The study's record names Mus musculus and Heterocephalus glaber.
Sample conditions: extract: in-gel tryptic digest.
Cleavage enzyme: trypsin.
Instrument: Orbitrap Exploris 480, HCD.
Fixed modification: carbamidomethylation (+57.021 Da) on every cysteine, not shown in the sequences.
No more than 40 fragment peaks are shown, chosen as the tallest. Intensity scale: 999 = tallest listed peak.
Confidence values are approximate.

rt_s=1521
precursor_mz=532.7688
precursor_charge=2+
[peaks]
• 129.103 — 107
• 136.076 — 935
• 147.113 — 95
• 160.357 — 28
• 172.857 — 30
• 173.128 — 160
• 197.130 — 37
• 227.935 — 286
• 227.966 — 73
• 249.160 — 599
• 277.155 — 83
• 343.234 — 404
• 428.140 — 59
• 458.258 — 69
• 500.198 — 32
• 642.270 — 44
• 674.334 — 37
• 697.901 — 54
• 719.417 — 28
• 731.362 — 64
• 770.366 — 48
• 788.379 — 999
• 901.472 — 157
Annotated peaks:
147.11 y1 +K
343.23 y3 +PV
458.26 y4 +D
674.33 y6 +TD
731.36 y7 +G
788.38 y8 +G
901.47 y9 +L
277.16 b2 +YL
129.10 y1-H2O
770.37 y8-H2O
249.16 a2
197.13 internal-PV
136.08 Imm-Y
Best match: YLGGTDDPVK
How sure: near certain
Modified residues: none
Bond coverage: 7 of 9
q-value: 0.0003
Neutral mass: 1063.523 Da
Order taken from the database: T5-D6, P8-V9